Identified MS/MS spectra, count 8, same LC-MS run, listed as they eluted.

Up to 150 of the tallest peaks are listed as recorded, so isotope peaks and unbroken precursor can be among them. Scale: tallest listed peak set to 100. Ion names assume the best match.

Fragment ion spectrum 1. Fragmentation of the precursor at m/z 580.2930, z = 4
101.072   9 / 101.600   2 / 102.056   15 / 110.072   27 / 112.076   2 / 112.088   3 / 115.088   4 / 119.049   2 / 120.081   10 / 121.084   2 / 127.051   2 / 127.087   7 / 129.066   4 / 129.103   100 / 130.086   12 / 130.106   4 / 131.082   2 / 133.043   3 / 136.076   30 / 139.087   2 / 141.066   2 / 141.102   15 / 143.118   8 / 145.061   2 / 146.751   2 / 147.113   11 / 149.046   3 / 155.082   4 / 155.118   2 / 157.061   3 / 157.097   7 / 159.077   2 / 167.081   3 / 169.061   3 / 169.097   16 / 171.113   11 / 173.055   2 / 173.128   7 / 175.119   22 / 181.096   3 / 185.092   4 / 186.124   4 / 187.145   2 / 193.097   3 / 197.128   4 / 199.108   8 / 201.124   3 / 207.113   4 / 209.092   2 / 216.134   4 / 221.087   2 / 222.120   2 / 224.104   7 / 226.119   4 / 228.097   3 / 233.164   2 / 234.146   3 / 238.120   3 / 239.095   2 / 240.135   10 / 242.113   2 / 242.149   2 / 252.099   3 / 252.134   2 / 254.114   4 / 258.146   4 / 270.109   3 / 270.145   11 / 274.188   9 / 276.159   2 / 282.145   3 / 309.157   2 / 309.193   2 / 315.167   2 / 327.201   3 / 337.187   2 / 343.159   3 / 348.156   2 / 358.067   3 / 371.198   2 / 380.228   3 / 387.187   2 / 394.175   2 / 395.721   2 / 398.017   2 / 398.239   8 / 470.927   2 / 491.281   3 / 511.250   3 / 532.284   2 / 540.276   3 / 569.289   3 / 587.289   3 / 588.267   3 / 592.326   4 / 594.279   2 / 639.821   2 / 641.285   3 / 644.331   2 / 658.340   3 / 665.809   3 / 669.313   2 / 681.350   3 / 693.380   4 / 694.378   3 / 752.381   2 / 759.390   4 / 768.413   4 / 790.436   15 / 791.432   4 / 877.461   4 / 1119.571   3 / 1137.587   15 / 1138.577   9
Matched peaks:
immonium E: 102.06
y1-H2O: 129.10
y1-NH3: 130.09
y1-H2O M+1: 130.11
immonium Y: 136.08
a2: 145.06
y1: 147.11
b2: 173.06
int(APA): 240.14
a3: 242.11
b3-H2O: 252.10
int(PAT-H2O): 252.13
y2-H2O: 258.15
b3: 270.11
int(PAT): 270.15
y2: 276.16
int(PTK-H2O): 309.19
int(PTK): 327.20
int(PYS): 348.16
int(SPTT): 387.19
y7++: 395.72
int(PTKA): 398.24
y4: 491.28
int(PSSAPA): 511.25
y10++: 569.29
y5: 592.33
b14++: 639.82
int(PTTSKE): 644.33
y6: 693.38
y6 M+1: 694.38
y14-NH3++: 759.39
y7: 790.44
y8: 877.46
y10-H2O: 1119.57
y10: 1137.59
Top hit: DGPSSAPATPTKAPYSPTTSKEK (0.99)
Protein: Deubiquitinating protein VCPIP1 (VCPIP1, Q96JH7); Position in protein: 753-775

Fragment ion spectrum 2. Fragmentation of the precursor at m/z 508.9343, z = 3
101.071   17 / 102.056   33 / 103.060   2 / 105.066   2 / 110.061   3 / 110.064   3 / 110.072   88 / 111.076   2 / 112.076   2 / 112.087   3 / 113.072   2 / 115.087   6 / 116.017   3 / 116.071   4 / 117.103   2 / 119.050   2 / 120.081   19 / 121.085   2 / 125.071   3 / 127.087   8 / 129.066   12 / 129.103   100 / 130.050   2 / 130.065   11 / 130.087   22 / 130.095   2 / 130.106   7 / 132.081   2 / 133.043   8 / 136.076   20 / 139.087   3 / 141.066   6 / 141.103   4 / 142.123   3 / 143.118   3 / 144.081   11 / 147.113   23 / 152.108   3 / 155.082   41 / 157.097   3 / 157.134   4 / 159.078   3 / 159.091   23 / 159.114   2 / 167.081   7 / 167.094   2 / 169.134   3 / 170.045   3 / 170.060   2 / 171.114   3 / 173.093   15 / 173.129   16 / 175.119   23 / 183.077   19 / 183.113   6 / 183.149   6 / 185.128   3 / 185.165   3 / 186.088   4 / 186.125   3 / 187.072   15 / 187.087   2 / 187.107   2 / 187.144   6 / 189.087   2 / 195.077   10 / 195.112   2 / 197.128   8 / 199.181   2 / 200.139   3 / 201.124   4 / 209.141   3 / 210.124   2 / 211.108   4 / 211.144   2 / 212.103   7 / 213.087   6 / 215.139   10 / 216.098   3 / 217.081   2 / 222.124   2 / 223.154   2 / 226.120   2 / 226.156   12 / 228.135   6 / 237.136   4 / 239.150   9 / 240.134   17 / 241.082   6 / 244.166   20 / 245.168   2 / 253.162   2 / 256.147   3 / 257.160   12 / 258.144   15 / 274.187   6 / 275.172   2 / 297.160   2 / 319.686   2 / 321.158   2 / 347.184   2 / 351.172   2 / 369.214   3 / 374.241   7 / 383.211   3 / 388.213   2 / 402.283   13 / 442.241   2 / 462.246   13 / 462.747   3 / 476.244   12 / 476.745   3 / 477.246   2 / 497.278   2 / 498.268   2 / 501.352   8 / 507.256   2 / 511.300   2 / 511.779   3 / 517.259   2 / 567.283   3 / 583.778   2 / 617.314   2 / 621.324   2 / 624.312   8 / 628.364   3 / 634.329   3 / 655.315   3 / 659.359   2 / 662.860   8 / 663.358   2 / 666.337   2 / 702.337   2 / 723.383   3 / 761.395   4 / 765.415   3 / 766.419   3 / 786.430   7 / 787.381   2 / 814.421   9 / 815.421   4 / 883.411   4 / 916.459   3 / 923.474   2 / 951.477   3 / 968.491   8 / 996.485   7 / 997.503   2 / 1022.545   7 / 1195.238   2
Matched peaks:
immonium Q: 101.07
a1: 102.06
a1 M+1: 103.06
immonium H: 110.07
immonium H M+1: 111.08
immonium R-NH3: 112.09
y1-H2O: 129.10
y1-NH3: 130.09
immonium C(cam): 133.04
y1: 147.11
a2: 173.09
b2-H2O: 183.08
y2-H2O: 257.16
y2-NH3: 258.14
y2: 275.17
y3: 374.24
y7++: 442.24
y4: 511.30
y8-NH3++: 511.78
b10-H2O++: 567.28
b6-H2O: 624.31
y11++: 662.86
y11++ M+1: 663.36
b7-H2O: 723.38
b8-H2O: 883.41
Top hit: EAGEVRVC(cam)LHVQK (0.90)
Protein: Integrin alpha-M (ITGAM, P11215); Position in protein: 647-659

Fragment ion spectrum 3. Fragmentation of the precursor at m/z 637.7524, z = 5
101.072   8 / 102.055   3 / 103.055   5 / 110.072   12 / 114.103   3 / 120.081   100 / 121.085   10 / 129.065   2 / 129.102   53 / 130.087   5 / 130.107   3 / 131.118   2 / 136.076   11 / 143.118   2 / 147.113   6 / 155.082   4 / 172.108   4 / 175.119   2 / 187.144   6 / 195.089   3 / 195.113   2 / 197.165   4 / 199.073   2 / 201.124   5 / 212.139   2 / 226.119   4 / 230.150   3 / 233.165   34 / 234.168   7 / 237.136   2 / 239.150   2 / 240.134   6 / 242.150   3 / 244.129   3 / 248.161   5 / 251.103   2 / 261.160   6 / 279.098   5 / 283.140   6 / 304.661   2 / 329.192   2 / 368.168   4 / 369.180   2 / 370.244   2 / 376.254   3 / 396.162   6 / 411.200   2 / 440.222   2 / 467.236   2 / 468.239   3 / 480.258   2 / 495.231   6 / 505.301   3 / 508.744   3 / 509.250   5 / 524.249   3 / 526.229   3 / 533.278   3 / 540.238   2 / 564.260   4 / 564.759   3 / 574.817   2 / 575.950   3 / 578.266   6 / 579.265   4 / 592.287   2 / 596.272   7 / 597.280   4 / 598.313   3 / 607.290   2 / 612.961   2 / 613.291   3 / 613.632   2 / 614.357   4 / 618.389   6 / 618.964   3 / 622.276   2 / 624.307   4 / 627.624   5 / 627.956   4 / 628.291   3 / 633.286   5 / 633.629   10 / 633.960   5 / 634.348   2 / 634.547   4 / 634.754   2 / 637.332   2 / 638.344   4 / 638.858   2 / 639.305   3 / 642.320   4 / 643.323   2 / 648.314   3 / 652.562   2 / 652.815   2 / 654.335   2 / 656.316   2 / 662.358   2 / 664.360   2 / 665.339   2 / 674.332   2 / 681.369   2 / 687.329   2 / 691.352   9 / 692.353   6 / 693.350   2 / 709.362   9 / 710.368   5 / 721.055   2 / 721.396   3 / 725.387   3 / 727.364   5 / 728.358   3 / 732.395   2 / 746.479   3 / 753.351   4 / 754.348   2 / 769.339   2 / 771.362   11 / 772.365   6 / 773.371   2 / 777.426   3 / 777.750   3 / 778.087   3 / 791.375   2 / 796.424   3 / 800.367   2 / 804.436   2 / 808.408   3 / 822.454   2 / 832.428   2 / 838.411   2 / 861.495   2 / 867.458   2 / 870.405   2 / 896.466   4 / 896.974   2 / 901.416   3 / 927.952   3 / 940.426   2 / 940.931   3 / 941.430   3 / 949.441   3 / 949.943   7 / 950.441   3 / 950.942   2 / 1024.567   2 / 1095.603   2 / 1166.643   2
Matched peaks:
immonium Q: 101.07
immonium E: 102.06
immonium H: 110.07
y1-H2O: 129.10
y1-NH3: 130.09
y1-H2O M+1: 130.11
immonium Y: 136.08
y1: 147.11
y2-H2O: 230.15
y2: 248.16
b3: 370.24
y3: 376.25
y4: 505.30
y10-H2O++: 574.82
y5: 618.39
precursor-NH3^5: 634.35
precursor-NH3^5 M+1: 634.55
b19+++: 721.06
b19+++ M+1: 721.40
y6: 746.48
y20+++: 777.43
y7: 861.50
b15++: 896.47
b15++ M+1: 896.97
y8: 1024.57
y9: 1095.60
y10: 1166.64
Top hit: KLQKDLEGLSQRHEEKVAAYDKLEKTK (0.90)
Protein: Myosin-9 (MYH9, P35579); Position in protein: 1389-1415

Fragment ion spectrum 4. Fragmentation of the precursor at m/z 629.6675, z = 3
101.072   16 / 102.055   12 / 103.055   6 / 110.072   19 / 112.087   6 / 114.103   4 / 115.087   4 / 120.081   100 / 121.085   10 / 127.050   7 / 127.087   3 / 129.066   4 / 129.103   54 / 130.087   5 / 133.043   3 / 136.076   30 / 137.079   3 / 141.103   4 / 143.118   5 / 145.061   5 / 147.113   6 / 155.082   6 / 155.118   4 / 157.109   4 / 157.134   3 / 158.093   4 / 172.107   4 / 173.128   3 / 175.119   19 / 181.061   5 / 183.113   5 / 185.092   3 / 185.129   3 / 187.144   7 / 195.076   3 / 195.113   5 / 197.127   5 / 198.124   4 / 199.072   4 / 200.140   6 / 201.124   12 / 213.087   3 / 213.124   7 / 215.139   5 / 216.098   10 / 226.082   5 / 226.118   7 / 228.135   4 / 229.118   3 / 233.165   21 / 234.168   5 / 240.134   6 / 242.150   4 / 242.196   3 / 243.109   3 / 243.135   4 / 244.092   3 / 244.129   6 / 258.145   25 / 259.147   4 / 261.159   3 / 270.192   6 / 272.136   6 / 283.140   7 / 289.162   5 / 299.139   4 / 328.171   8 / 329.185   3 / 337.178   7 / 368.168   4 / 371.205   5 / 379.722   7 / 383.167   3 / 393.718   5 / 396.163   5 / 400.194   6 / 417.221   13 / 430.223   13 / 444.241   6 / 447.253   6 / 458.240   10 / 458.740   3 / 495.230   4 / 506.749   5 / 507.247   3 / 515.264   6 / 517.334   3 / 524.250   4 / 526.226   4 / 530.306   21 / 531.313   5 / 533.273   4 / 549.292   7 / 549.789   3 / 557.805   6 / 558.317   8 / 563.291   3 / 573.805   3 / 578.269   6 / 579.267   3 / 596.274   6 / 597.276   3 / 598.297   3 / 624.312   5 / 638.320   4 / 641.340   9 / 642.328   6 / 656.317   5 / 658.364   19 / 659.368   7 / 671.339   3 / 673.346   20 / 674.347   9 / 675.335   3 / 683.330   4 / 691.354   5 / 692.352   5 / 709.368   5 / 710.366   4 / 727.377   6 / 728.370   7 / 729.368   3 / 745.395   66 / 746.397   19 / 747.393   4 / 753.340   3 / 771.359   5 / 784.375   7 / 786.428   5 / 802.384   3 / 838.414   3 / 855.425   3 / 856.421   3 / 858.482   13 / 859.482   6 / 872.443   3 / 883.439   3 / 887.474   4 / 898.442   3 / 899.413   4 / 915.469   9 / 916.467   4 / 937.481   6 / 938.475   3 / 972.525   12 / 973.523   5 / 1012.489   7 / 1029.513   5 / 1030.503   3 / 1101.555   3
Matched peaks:
immonium Q: 101.07
immonium E: 102.06
immonium R-NH3: 112.09
b2-NH3++: 127.09
immonium C(cam): 133.04
y1-H2O: 157.11
y1-NH3: 158.09
y1: 175.12
a2: 242.20
b2: 270.19
y2-NH3: 272.14
y2: 289.16
b5-H2O++: 328.17
int(LSQ): 329.19
b5++: 337.18
b6++: 393.72
y3-NH3: 400.19
y3: 417.22
b3: 430.22
b7++: 458.24
b7++ M+1: 458.74
b8-NH3++: 506.75
b8-NH3++ M+1: 507.25
b8++: 515.26
y4: 530.31
y4 M+1: 531.31
b4: 558.32
b9-NH3++: 563.29
y5-NH3: 641.34
b5-NH3: 656.32
y5: 658.36
y5 M+1: 659.37
b5: 673.35
b5 M+1: 674.35
y6-H2O: 727.38
y6-NH3: 728.37
y6-NH3 M+1: 729.37
y6: 745.40
y6 M+1: 746.40
b6: 786.43
y7: 858.48
y7 M+1: 859.48
a7: 887.47
b7-NH3: 898.44
b7: 915.47
b7 M+1: 916.47
y8: 972.53
y8 M+1: 973.52
b8-NH3: 1012.49
b8: 1029.51
y9: 1101.56
Top hit: RIC(cam)KDLENLSQIQNR (0.99)
Protein: Antiviral innate immune response receptor RIG-I (RIGI, O95786); Position in protein: 488-502

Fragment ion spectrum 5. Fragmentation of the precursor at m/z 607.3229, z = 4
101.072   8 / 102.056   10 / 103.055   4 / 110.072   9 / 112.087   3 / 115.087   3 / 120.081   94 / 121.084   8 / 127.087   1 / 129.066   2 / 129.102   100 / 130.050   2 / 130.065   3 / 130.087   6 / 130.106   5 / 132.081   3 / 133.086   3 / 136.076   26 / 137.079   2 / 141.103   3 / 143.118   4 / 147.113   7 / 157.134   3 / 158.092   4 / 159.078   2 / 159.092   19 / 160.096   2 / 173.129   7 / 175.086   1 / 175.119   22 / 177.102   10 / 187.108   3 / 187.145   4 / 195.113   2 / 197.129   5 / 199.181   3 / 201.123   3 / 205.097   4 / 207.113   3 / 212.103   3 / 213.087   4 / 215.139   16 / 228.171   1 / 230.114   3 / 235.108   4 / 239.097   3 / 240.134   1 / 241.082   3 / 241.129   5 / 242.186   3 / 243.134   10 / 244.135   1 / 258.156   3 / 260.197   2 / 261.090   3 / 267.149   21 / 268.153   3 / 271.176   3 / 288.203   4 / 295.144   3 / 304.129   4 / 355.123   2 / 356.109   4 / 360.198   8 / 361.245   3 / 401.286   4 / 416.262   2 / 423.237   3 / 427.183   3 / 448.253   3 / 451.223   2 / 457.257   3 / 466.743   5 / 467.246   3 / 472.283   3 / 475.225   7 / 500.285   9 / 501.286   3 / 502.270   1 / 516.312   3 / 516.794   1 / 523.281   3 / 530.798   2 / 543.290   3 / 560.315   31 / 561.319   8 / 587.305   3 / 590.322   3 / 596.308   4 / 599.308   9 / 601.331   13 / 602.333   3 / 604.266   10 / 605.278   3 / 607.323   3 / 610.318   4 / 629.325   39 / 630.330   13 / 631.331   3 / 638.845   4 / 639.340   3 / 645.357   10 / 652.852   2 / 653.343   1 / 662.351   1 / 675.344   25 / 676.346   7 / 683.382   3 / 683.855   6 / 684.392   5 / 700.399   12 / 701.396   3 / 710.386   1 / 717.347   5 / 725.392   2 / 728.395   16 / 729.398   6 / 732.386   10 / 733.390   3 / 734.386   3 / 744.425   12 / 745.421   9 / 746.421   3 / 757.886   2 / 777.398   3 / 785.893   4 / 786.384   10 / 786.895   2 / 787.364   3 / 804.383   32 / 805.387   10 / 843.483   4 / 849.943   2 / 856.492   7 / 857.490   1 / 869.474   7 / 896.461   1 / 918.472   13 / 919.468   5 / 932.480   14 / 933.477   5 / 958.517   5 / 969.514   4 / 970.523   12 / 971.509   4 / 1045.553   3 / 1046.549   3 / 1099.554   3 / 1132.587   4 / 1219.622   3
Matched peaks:
immonium Q: 101.07
immonium E: 102.06
immonium R-NH3: 112.09
immonium F: 120.08
immonium F M+1: 121.08
y1-NH3: 158.09
int(SL-CO): 173.13
y1: 175.12
int(GF-CO): 177.10
int(SL): 201.12
int(GF): 205.10
int(FS-CO): 207.11
int(LE-CO): 215.14
int(VK): 228.17
int(FS): 235.11
b2-NH3: 241.13
int(LK): 242.19
int(LE): 243.13
int(LE) M+1: 244.14
b2: 258.16
int(FF-CO): 267.15
int(FF-CO) M+1: 268.15
y2-NH3: 271.18
y2: 288.20
int(FF): 295.14
y3: 416.26
b8-H2O++: 448.25
b8++: 457.26
y8++: 466.74
y8++ M+1: 467.25
b4: 500.29
b4 M+1: 501.29
y9++: 523.28
b9++: 530.80
y5-NH3: 543.29
y5: 560.32
y5 M+1: 561.32
a5: 601.33
a5 M+1: 602.33
precursor++++: 607.32
y11++: 610.32
b5: 629.33
b5 M+1: 630.33
b5 M+2: 631.33
b11-H2O++: 638.85
y6: 675.34
y6 M+1: 676.35
y12++: 683.86
a6: 700.40
a6 M+1: 701.40
b6-H2O: 710.39
b6: 728.40
b6 M+1: 729.40
y14++: 785.89
y7-H2O: 786.38
y7-NH3: 787.36
y7: 804.38
y7 M+1: 805.39
y15++: 849.94
b7: 856.49
b7 M+1: 857.49
y8: 932.48
y8 M+1: 933.48
y9: 1045.55
y9 M+1: 1046.55
y10: 1132.59
y11: 1219.62
Top hit: TRLEEVKGFFSSLKEN(deam)GSQLR (0.99)
Protein: Endoplasmic reticulum aminopeptidase 1 (ERAP1, Q9NZ08); Position in protein: 886-906

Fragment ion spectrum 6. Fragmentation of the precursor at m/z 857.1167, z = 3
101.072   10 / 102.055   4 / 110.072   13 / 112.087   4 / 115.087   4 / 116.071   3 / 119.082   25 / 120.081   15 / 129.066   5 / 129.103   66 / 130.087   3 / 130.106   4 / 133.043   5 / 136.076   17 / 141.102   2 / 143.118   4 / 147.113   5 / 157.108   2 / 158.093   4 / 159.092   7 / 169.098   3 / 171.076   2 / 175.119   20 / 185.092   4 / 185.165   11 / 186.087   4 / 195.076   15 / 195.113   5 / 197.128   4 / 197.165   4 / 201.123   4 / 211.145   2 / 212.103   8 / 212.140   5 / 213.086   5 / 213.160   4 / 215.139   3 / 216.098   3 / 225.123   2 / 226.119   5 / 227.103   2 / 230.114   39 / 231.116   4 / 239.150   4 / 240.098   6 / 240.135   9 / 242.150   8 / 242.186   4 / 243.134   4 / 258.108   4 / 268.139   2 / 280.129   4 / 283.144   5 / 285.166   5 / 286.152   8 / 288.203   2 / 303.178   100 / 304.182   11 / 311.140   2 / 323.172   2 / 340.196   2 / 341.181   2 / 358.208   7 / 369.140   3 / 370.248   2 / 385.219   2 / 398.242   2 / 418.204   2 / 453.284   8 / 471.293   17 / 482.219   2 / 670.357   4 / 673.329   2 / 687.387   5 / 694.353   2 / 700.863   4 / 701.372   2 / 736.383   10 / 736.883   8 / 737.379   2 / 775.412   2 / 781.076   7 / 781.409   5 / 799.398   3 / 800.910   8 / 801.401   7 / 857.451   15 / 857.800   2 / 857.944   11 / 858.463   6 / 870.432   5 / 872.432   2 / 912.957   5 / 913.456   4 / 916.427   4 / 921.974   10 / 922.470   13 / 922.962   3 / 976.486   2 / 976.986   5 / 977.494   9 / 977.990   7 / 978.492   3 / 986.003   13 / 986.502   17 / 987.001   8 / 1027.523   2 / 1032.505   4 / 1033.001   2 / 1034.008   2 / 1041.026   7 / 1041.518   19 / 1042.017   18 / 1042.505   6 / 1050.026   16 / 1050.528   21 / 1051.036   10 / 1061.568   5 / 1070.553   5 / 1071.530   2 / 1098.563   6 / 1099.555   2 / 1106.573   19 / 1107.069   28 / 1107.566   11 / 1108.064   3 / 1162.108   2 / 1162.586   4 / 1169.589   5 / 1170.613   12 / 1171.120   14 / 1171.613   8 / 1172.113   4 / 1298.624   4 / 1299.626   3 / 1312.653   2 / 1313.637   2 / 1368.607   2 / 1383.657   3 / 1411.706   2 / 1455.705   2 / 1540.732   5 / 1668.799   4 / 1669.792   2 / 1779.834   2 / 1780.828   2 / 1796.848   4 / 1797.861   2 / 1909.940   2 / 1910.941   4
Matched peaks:
immonium Q: 101.07
immonium E: 102.06
immonium R-NH3: 112.09
y1-H2O: 157.11
y1-NH3: 158.09
y1: 175.12
int(AN): 186.09
int(SL): 201.12
b2-H2O: 212.10
b2-NH3: 213.09
int(EL-CO): 215.14
int(QS): 216.10
int(EL-H2O): 225.12
b2: 230.11
b2 M+1: 231.12
int(QE-H2O): 240.10
int(LQ): 242.15
int(KL): 242.19
int(EL): 243.13
int(QE): 258.11
y2-H2O: 285.17
y2-NH3: 286.15
y2: 303.18
y2 M+1: 304.18
b3-H2O: 340.20
b3-NH3: 341.18
b3: 358.21
int(QKL): 370.25
int(LRD): 385.22
y3: 418.20
b4-H2O: 453.28
b4: 471.29
y5-NH3: 670.36
y5: 687.39
y12++: 700.86
y13++: 736.38
y13++ M+1: 736.88
y13++ M+2: 737.38
y6-NH3: 799.40
y14++: 800.91
y7-NH3: 870.43
y16-H2O++: 912.96
y16-H2O++ M+1: 913.46
y16++: 921.97
y16++ M+1: 922.47
y17-H2O++: 976.99
y17-NH3++: 977.49
y17-NH3++ M+1: 977.99
y17-NH3++ M+2: 978.49
y17++: 986.00
y17++ M+1: 986.50
y17++ M+2: 987.00
y18-H2O++: 1041.03
y18-NH3++: 1041.52
y18-NH3++ M+1: 1042.02
y18++: 1050.03
y18++ M+1: 1050.53
y18++ M+2: 1051.04
y9-NH3: 1070.55
b9: 1098.56
y19++: 1106.57
y19++ M+1: 1107.07
y19++ M+2: 1107.57
y19++ M+3: 1108.06
y20-NH3++: 1162.11
y20++: 1170.61
y20++ M+1: 1171.12
y20++ M+2: 1171.61
y20++ M+3: 1172.11
y11-NH3: 1312.65
Top hit: TQKLQQELEAANQSLAELRDQR (0.99)
Protein: GRIP1-associated protein 1 (GRIPAP1, Q4V328); Position in protein: 278-299

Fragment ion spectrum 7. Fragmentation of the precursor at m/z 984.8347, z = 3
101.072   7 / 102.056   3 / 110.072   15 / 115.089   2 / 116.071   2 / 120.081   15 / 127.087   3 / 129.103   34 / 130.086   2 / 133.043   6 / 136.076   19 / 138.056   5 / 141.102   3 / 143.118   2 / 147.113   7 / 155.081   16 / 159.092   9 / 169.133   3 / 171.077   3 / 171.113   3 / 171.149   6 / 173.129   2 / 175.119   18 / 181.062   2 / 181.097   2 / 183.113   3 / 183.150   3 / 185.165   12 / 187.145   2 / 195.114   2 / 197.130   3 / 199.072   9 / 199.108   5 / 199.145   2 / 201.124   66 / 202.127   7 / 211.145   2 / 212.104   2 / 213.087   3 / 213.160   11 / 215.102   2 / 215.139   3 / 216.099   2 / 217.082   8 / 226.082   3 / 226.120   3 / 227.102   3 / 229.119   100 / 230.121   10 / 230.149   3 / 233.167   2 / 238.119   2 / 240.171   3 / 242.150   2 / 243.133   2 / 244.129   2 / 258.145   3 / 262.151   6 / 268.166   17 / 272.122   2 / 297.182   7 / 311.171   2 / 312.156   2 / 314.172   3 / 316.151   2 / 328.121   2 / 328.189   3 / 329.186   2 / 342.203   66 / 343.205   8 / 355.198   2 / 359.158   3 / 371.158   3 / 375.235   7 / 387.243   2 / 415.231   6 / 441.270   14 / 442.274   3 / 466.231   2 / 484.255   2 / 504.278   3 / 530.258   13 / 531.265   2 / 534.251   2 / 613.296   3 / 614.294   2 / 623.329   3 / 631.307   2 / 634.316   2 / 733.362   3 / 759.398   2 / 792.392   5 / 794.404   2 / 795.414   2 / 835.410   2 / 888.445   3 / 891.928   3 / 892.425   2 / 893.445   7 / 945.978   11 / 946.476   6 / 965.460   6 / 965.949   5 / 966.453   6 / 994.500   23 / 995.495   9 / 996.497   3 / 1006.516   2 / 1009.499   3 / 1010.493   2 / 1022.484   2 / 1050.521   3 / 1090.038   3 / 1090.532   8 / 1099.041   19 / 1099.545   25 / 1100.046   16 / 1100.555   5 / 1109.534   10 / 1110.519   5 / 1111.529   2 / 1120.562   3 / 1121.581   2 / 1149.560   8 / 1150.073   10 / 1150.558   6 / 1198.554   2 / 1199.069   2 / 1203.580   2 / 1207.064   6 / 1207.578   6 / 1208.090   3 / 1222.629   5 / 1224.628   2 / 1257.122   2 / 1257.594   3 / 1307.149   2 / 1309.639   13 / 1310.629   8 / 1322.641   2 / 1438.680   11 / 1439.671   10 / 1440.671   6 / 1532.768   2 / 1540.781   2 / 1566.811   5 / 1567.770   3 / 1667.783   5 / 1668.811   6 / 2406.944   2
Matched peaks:
immonium E: 102.06
immonium F: 120.08
int(PG-CO): 127.09
immonium C(cam): 133.04
int(GL-CO): 143.12
int(PG): 155.08
int(GL): 171.11
int(VV-CO): 171.15
y1: 175.12
int(TP-H2O): 181.10
int(LV-CO): 185.17
int(DT-H2O): 199.07
int(TP): 199.11
int(VV): 199.15
a2: 201.12
a2 M+1: 202.13
int(LV): 213.16
int(VD): 215.10
int(EI-CO): 215.14
int(DT): 217.08
b2: 229.12
b2 M+1: 230.12
int(TK): 230.15
int(EI): 243.13
y4-NH3++: 244.13
int(KE): 258.15
y2: 262.15
int(PGL): 268.17
int(VVD): 314.17
int(VDT): 316.15
b3: 342.20
b3 M+1: 343.21
int(DTPG): 371.16
y3: 375.24
int(PGLF): 415.23
b4: 441.27
b4 M+1: 442.27
y4: 504.28
int(PGLFD): 530.26
int(PGLFD) M+1: 531.27
int(PGLFDT): 631.31
y6: 792.39
y15++: 891.93
y15++ M+1: 892.43
y7: 893.45
y16++: 965.46
y8: 994.50
y8 M+1: 995.50
y8 M+2: 996.50
y18++: 1050.52
y19-H2O++: 1090.04
y19-NH3++: 1090.53
y19++: 1099.04
y19++ M+1: 1099.55
y19++ M+2: 1100.05
y19++ M+3: 1100.56
y9: 1109.53
y20++: 1149.56
y21-NH3++: 1198.55
y21++: 1207.06
y11: 1309.64
y12: 1438.68
y12 M+1: 1439.67
y12 M+2: 1440.67
Top hit: DLLVVDTPGLFDTKESLDTTC(cam)KEISR (0.99)
Protein: GTPase IMAP family member 7 (GIMAP7, Q8NHV1); Position in protein: 58-83

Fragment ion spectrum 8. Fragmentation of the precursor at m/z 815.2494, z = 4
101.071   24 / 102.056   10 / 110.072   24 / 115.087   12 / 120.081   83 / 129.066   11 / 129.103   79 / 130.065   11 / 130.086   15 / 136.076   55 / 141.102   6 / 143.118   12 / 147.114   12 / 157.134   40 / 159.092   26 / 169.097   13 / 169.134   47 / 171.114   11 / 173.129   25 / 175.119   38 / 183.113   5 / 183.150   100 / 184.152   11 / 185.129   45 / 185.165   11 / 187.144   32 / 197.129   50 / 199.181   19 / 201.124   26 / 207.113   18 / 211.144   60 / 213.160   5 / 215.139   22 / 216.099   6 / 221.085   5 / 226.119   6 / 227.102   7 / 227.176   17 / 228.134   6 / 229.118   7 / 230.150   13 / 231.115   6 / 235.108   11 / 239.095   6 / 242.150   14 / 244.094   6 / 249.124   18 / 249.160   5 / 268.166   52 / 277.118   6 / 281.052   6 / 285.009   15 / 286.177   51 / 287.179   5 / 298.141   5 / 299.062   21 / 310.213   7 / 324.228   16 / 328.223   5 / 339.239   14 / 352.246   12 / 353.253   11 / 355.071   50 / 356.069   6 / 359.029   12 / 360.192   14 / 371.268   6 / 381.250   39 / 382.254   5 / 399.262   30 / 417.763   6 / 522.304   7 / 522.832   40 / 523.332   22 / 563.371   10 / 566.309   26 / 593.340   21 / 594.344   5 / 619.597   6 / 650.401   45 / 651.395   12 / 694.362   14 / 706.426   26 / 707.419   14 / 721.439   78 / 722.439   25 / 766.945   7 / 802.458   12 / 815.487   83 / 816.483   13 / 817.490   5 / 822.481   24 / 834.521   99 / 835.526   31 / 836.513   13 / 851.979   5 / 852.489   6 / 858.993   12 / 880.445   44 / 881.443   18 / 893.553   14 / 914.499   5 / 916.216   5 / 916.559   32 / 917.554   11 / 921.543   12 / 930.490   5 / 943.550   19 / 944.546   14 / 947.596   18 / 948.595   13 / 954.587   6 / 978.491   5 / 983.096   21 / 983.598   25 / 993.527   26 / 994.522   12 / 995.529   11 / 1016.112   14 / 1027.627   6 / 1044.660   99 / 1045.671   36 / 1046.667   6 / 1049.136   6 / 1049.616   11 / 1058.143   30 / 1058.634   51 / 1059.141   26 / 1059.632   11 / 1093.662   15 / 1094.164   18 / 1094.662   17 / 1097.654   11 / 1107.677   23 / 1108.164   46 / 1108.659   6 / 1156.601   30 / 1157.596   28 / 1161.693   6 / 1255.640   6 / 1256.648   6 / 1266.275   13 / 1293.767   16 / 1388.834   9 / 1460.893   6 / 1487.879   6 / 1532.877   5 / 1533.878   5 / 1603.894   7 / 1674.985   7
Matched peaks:
immonium E: 102.06
immonium F: 120.08
y1-H2O: 129.10
y1-NH3: 130.09
y1: 147.11
a2: 157.13
b2: 185.13
int(AGS): 216.10
int(IAG): 242.15
int(GEG): 244.09
b3-H2O: 268.17
b3: 286.18
b3 M+1: 287.18
int(PVL): 310.21
int(PIL): 324.23
int(LTL): 328.22
int(PLK): 339.24
a4: 371.27
b4-H2O: 381.25
b4-H2O M+1: 382.25
b4: 399.26
y7++: 417.76
y9++: 522.83
y9++ M+1: 523.33
y4: 563.37
y5: 650.40
y6: 721.44
y6 M+1: 722.44
y7: 834.52
y7 M+1: 835.53
y26+++: 916.22
y8: 947.60
y8 M+1: 948.60
y18++: 983.10
y18++ M+1: 983.60
y9-NH3: 1027.63
y9: 1044.66
y9 M+1: 1045.67
y9 M+2: 1046.67
b21-H2O++: 1049.14
b21-NH3++: 1049.62
b21++: 1058.14
b22++: 1107.68
y23++: 1266.28
b13: 1293.77
Top hit: ALTLIAGSPLKIDLRPVLGEGVPILASFLRK (0.90)
Protein: Cullin-associated NEDD8-dissociated protein 1 (CAND1, Q86VP6); Position in protein: 631-661

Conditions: The sample analysed here came from Homo sapiens. The sample: material: peripheral blood mononuclear cells; treatment: inflammatory stimulation; extract: cytoplasmic protein fraction; method: Q Exactive, shotgun LC-MS/MS. Peptides were generated by digestion with trypsin. Spectra were acquired by HCD fragmentation.